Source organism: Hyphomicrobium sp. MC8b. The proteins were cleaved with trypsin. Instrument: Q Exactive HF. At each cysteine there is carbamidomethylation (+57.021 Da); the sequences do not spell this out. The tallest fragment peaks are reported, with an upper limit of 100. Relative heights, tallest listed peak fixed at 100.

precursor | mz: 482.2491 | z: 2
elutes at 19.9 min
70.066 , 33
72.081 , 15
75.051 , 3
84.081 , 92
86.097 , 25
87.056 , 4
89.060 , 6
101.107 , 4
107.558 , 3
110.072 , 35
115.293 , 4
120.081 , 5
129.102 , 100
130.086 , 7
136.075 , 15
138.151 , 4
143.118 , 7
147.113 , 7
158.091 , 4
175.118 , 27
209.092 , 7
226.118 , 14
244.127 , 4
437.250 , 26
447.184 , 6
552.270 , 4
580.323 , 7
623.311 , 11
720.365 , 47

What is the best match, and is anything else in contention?
KDPADYVR, almost certain, 99%

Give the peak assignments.
70.066 imm. P; 72.081 imm. V; 84.081 imm. K-NH3; 101.107 a1; 136.075 imm. Y; 158.091 y1-NH3; 175.118 y1; 226.118 b2-H2O; 244.127 b2; 437.250 y3; 447.184 PADY internal; 552.270 y4; 623.311 y5; 720.365 y6

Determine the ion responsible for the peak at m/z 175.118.
At m/z 175.118 the ion is y1, which denotes the last residue (R), charge 1+.

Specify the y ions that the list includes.
y1, y3, y4, y5 and y6.

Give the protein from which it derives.
Homoserine kinase (thrB, A0A1I7NQC9, Hyphomicrobium facile), residues 296 to 303.

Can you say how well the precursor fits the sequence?
m/z (calc) = 482.2483; error = +1.6 ppm.